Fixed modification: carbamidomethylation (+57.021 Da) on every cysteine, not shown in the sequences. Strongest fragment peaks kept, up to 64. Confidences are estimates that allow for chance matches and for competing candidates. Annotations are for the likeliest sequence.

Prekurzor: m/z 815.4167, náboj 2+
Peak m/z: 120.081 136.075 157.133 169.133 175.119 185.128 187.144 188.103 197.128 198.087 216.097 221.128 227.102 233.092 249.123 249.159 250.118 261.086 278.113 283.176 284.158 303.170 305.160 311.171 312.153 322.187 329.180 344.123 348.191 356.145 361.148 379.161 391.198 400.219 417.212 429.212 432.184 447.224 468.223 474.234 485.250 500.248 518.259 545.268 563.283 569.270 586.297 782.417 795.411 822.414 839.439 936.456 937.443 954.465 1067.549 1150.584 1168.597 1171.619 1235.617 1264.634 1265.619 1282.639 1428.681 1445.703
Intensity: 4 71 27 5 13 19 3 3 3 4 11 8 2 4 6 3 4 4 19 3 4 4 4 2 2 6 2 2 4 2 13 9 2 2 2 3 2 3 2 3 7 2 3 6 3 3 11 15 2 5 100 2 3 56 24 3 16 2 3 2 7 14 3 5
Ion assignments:
| m/z | ion |
|---|---|
| 175.12 | y1 |
| 322.19 | y2 |
| 485.25 | y3 |
| 586.30 | y4 |
| 782.42 | y6 |
| 839.44 | y7 |
| 954.47 | y8 |
| 1067.55 | y9 |
| 1168.60 | y10 |
| 1282.64 | y11 |
| 1445.70 | y12 |
| 185.13 | b2 |
| 348.19 | b3 |
| 563.28 | b5 |
| 305.16 | y2-NH3 |
| 468.22 | y3-NH3 |
| 569.27 | y4-NH3 |
| 822.41 | y7-NH3 |
| 936.46 | y8-H2O |
| 937.44 | y8-NH3 |
| 1150.58 | y10-H2O |
| 1264.63 | y11-H2O |
| 1265.62 | y11-NH3 |
| 1428.68 | y12-NH3 |
| 545.27 | b5-H2O |
| 157.13 | a2 |
| 169.13 | internal-PV-CO |
| 188.10 | internal-NT-CO |
| 197.13 | internal-PV |
| 198.09 | internal-NT-H2O |
| 216.10 | internal-NT |
| 250.12 | internal-YN-CO |
| 278.11 | internal-YN |
| 311.17 | internal-NTI-H2O |
| 329.18 | internal-NTI |
| 361.15 | internal-YNT-H2O |
| 379.16 | internal-YNT |
| 391.20 | internal-LYN |
| 120.08 | F immonium |
| 136.08 | Y immonium |
Call: ALYNTIDGPVTYFR
Confidence: 99%
Mass error: -0.6 ppm; Backbone bonds with an ion: 11 of 13

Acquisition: Species in the dataset: Spodoptera frugiperda and Trichoplusia ni. Recorded for this sample: strain: Sf21; material: cells; extract: tryptic peptides, high pH reversed-phase prefractionated; method: MaxQuant Andromeda peak list, HCD FTMS. enzyme=trypsin. Fragments with a clear isotope pattern were recalculated as singly charged ions.